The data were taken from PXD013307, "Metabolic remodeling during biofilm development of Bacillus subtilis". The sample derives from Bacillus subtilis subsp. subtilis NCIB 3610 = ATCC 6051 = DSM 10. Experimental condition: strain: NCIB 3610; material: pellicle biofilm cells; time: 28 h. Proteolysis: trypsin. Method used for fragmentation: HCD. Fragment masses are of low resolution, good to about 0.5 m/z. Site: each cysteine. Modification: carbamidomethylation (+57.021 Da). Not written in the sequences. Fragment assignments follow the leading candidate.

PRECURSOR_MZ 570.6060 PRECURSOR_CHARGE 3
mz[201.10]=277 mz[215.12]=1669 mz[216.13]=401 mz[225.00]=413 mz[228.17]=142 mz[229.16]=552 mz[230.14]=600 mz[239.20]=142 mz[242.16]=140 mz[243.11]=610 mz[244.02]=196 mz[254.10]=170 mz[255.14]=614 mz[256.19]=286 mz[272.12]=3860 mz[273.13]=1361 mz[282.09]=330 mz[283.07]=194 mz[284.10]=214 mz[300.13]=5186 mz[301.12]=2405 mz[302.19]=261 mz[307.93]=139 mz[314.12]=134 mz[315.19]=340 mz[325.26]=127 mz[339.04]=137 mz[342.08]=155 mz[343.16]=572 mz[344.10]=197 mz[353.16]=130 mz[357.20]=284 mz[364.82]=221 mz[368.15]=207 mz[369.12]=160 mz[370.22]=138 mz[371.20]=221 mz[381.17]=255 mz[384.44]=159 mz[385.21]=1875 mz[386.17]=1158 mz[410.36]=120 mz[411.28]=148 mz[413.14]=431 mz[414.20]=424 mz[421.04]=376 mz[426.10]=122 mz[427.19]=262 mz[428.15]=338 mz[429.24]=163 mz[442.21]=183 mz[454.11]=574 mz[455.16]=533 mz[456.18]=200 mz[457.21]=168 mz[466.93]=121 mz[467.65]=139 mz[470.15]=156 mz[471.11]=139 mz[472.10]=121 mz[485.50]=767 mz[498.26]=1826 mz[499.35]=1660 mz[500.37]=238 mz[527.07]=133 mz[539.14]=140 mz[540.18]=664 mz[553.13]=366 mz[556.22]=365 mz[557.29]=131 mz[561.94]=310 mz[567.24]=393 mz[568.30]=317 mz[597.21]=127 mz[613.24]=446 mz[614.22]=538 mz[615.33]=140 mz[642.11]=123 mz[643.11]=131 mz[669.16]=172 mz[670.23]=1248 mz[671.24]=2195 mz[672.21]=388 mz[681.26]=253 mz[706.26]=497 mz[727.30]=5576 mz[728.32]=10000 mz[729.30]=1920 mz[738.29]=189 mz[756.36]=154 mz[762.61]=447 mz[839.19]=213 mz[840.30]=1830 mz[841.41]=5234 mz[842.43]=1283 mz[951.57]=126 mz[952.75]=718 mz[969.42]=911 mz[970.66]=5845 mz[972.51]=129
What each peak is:
y3 +YAK: 381.17
y5 +GD: 553.13
y11(2+): 670.23
b3 +SVI: 300.13
b4 +A: 371.20
y2-17: 201.10
a3: 272.12
Peptide call: SVIADYEHELGDYAK
Certainty: fairly confident, 90%
PTMs: none | Elemental formula: C76H112N18O27 | Theoretical neutral mass: 1708.7944 Da | Share of listed intensity explained: 14% | From protein: Nuclease SbcCD subunit C (sbcC, O06714) | Neutral mass: 1708.796 Da | Residues whose order the peaks leave open: S1-I3, D5-L10, G11-D12, Y13-K15